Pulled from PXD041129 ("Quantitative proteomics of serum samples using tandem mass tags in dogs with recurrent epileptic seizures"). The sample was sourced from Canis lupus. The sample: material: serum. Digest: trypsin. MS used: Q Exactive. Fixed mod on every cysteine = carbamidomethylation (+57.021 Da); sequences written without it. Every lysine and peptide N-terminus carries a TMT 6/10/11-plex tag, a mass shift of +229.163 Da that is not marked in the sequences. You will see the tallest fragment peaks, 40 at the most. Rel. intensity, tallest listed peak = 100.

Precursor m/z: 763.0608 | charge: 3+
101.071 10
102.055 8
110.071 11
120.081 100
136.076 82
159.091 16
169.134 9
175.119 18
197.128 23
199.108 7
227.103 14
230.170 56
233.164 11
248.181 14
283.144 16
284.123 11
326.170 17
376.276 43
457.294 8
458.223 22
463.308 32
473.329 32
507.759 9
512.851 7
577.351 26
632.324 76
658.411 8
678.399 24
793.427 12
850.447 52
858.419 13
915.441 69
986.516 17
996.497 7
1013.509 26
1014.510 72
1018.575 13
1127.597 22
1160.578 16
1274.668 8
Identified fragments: 376.276 = y1 +K, 463.308 = y2 +S, 577.351 = y3 +N, 678.399 = y4 +T, 793.427 = y5 +D, 850.447 = y6 +G, 1013.509 = y7 +Y, 1160.578 = y8 +F, 632.324 = b3 +TWD, 858.419 = b5 +PE, 915.441 = b6 +G, 1014.510 = b7 +V, 1127.597 = b8 +I, 1274.668 = b9 +F, 996.497 = b7-H2O, 986.516 = a7, 199.108 = internal-PE-CO, 227.103 = internal-PE, 284.123 = internal-PEG, 102.055 = immonium E, 120.081 = immonium F, 136.076 = immonium Y, 159.091 = immonium W, 230.170 = whole tag
Peptide: TWDPEGVIFYGDTNSK (confidence 0.99)
PTMs: only the fixed ones
Formula: C99[13C]8H157N21[15N]2O32
Calculated mass: 2286.1574 Da
Explained intensity: 78%
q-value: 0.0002
Protein: Sex hormone-binding globulin (SHBG, A0A8C0Q7C5)
Taxon: Canis lupus
Observed mass: 2286.161 Da
Order not fixed by the main ion series: T1-D3, P4-E5